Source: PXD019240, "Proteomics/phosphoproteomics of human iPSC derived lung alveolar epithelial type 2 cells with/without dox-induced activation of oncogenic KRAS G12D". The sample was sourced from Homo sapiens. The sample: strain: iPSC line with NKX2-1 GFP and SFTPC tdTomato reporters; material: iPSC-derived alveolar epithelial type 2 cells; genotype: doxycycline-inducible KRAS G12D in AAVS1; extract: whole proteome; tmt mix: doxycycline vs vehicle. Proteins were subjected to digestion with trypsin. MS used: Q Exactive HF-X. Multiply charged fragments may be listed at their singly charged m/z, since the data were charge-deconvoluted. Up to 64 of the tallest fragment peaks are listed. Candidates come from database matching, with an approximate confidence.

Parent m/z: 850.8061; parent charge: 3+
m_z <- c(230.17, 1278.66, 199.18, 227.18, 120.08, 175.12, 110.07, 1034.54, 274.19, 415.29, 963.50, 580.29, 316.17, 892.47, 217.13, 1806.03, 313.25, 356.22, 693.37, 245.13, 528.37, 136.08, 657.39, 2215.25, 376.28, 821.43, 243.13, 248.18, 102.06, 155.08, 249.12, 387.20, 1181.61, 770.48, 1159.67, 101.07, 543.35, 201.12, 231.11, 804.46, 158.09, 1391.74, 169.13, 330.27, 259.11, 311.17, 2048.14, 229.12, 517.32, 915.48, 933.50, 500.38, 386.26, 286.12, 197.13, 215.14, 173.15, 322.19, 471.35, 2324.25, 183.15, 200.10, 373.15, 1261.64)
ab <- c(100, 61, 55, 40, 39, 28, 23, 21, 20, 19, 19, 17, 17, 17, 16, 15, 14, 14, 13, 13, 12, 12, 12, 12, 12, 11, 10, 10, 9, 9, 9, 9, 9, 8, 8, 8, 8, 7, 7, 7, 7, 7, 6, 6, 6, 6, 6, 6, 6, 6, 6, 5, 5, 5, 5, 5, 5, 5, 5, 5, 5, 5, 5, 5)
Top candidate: LLEFNQGK[TMT6plex]LPFAAAQIGNSFR - 99%
Modified residues: a TMT 6/10/11-plex tag on K8; Calculated mass: 2549.3957 Da; Precursor mass error: +0.3 ppm; Bonds covered: 15 of 20; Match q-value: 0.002; From protein: Glycine--tRNA ligase (GARS1, P41250); Taxon: Homo sapiens; Neutral mass: 2549.396 Da; Order taken from the database: N5-Q6, G7-K8, G17-S19
Assigned peaks: 175.12 -> y1 +R | 322.19 -> y2 +F | 580.29 -> y5 +GNS | 693.37 -> y6 +I | 821.43 -> y7 +Q | 892.47 -> y8 +A | 963.50 -> y9 +A | 1034.54 -> y10 +A | 1181.61 -> y11 +F | 1278.66 -> y12 +P | 1391.74 -> y13 +L | 1806.03 -> y15 +GK[TMT6plex] | 2048.14 -> y17 +NQ | 2324.25 -> y19 +EF | 227.18 -> b2 +LL | 356.22 -> b3 +E | 1159.67 -> b8 | 158.09 -> y1-NH3 | 1261.64 -> y12-NH3 | 199.18 -> a2 | 200.10 -> int(AQ) | 215.14 -> int(LE-CO) | 217.13 -> int(PF-CO) | 243.13 -> int(LE) | 245.13 -> int(PF) | 316.17 -> int(PFA) | 387.20 -> int(PFAA) | 415.29 -> int(GK[TMT6plex]) | 471.35 -> int(K[TMT6plex]L) | 528.37 -> int(GK[TMT6plex]L) | 543.35 -> int(QGK[TMT6plex]) | 657.39 -> int(NQGK[TMT6plex]) | 101.07 -> imm Q | 102.06 -> imm E | 120.08 -> imm F | 230.17 -> intact tag